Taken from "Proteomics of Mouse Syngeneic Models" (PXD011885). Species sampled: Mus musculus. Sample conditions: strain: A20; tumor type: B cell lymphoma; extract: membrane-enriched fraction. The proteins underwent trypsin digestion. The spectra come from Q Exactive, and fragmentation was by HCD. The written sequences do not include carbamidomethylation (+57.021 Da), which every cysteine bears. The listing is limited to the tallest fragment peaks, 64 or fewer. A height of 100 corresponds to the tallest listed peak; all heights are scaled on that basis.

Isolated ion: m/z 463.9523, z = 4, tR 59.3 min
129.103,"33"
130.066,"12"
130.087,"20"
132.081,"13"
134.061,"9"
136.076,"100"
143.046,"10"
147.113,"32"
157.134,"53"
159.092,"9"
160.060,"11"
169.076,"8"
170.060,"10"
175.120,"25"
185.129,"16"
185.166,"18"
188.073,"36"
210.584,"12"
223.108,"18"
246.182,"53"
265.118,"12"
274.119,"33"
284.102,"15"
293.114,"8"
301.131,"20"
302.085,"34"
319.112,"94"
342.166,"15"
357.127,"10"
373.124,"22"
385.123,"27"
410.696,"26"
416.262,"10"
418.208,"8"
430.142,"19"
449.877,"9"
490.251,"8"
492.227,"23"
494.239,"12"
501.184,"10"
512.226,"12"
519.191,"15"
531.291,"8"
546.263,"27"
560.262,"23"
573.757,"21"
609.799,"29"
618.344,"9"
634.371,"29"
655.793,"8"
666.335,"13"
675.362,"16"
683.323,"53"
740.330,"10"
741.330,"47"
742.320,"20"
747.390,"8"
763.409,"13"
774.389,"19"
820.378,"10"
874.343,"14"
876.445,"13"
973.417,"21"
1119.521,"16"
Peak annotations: 136.076 -> Y immonium, 159.092 -> W immonium, 175.120 -> y1, 265.118 -> y4-NH3++, 274.119 -> a2, 284.102 -> b2-H2O, 342.166 -> y5++, 410.696 -> y6++, 418.208 -> y3, 492.227 -> y7++, 546.263 -> y4, 573.757 -> y8++, 683.323 -> y5, 820.378 -> y6
ID: DWQNYYYHHQQDR - firm, 99%
Calculated mass: 1851.7713 Da
Error: +4.7 ppm
Share of listed intensity explained: 28%
Bond coverage: 7 of 12
Protein: Heterogeneous nuclear ribonucleoprotein U-like protein 2 (Hnrnpul2, Q00PI9)
Location: 719-731
Observed mass: 1851.780 Da
Order not fixed by the main ion series: D1-Y5, Q11-D12